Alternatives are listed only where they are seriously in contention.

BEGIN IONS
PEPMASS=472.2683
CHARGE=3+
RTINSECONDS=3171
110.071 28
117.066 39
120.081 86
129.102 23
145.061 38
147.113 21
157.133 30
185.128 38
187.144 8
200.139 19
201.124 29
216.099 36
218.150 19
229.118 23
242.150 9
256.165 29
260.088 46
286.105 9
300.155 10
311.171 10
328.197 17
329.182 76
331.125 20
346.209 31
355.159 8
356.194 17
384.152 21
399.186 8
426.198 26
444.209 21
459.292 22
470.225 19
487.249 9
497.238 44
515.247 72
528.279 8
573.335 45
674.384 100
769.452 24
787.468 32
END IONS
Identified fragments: {"674.384": "y6", "329.182": "y3-17", "515.247": "b6", "260.088": "b3", "573.335": "y5", "497.238": "b6-18", "117.066": "a2", "185.128": "int(LA)", "145.061": "b2", "216.099": "int(TN)", "787.468": "y7", "346.209": "y3", "157.133": "int(LA-28)", "201.124": "y2-17", "256.165": "int(LAA)", "426.198": "b5-18", "769.452": "y7-18", "129.102": "y1-18", "229.118": "int(DL)", "459.292": "y4", "147.113": "y1", "444.209": "b5", "218.150": "y2", "200.139": "y2-18", "328.197": "y3-18", "356.194": "int(NLQ)", "300.155": "int(DLA)", "242.150": "int(LQ)", "487.249": "a6", "355.159": "b4-18"}
Likeliest peptide: SGDLAAILTNLQAK - high
Formula: C61H107N17O21
Calculated monoisotopic mass: 1413.7827 Da
Precursor mass error: +0.2 ppm
Intensity explained: 81%
Bond coverage: 11 of 13
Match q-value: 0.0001
Protein: Holliday junction branch migration complex subunit RuvB (ruvB, O25699)
Protein positions: 92-105
Organism: Helicobacter pylori

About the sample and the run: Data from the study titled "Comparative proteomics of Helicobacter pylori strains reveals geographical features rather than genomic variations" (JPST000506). The sample: organism: Helicobacter pylori. Proteins were cut into peptides with trypsin.